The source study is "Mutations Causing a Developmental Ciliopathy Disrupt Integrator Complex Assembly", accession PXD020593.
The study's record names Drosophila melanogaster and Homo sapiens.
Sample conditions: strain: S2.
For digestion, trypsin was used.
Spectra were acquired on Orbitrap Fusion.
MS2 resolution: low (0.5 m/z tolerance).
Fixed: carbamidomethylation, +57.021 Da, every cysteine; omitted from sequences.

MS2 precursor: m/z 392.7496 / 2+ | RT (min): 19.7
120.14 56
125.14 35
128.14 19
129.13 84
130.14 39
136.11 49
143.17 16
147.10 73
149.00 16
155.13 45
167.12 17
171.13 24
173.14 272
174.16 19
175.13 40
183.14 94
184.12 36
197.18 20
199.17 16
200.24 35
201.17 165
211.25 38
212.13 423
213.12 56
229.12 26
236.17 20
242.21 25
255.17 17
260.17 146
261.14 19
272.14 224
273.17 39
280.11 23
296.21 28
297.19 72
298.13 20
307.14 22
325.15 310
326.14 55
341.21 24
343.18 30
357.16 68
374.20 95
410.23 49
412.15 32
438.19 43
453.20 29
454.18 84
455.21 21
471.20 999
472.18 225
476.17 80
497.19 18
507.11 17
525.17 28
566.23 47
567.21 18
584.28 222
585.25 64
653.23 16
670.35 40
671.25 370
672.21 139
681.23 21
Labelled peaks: 147.10 y1+ +K, 260.17 y2+ +I, 374.20 y3+ +N, 471.20 y4+ +P, 584.28 y5+ +L, 671.25 y6+ +S, 201.17 b2+ +LS, 525.17 b5+ +LPN, 129.13 y1-H2O+, 242.21 y2-H2O+, 357.16 y3-NH3+, 454.18 y4-NH3+, 183.14 b2-H2O+, 296.21 b3-H2O+, 173.14 a2+, 455.21 y4-NH3+ M+1, 472.18 y4+ M+1, 585.25 y5+ M+1, 672.21 y6+ M+1
Peptide call: LSLPNIK
Confidence: 99%
Modifications: none | Molecular formula: C36H65N9O10 | Calculated mass: 783.4854 Da | Precursor mass error: -1.0 ppm | Backbone bonds with an ion: 6 of 6 | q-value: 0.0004 | Order not fixed by the main ion series: none